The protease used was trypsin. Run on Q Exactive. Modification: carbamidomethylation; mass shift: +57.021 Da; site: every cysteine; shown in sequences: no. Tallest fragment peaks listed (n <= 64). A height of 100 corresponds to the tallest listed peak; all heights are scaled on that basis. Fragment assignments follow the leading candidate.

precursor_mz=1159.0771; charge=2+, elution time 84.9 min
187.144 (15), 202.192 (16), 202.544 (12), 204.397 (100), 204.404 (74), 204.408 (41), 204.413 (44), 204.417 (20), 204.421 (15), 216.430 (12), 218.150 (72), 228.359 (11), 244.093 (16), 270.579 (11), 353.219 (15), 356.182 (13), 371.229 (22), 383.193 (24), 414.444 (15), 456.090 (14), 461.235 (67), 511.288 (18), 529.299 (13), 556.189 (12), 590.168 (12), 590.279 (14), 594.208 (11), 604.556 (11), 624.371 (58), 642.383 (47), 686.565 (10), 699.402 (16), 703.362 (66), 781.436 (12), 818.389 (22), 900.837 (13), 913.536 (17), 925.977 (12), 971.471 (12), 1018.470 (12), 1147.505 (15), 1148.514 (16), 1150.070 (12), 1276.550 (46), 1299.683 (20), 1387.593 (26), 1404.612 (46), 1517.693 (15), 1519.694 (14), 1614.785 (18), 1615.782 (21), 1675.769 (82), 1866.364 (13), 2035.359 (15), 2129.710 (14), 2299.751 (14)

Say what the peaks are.
| m/z | ion |
|---|---|
| 218.150 | y2 +AK |
| 461.235 | y4 +NE |
| 590.279 | y5 +E |
| 703.362 | y6 +L |
| 818.389 | y7 +D |
| 1018.470 | y9 +AE |
| 1147.505 | y10 +E |
| 1276.550 | y11 +E |
| 1404.612 | y12 +Q |
| 1517.693 | y13 +L |
| 1675.769 | y15 +GT |
| 371.229 | b3 +KLE |
| 529.299 | b5 +GT |
| 642.383 | b6 +I |
| 699.402 | b7 +G |
| 913.536 | b9 +TL |
| 1299.683 | b12 +QEE |
| 1614.785 | b15 +AED |
| 1387.593 | y12-NH3 |
| 353.219 | b3-H2O |
| 511.288 | b5-H2O |
| 624.371 | b6-H2O |
| 1150.070 | precursor-H2O^2 |
| 244.093 | int EN |
| 1148.514 | y10 M+1 |
| 1615.782 | b15 M+1 |

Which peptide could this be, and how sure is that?
KLEGTIGTLQEEAEDLENEAK
Est. probability: 0.99

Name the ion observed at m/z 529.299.
m/z 529.299 is assigned as b5, that is, the first 5 residues (KLEGT), charge 1+.

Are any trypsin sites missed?
1, namely after K1.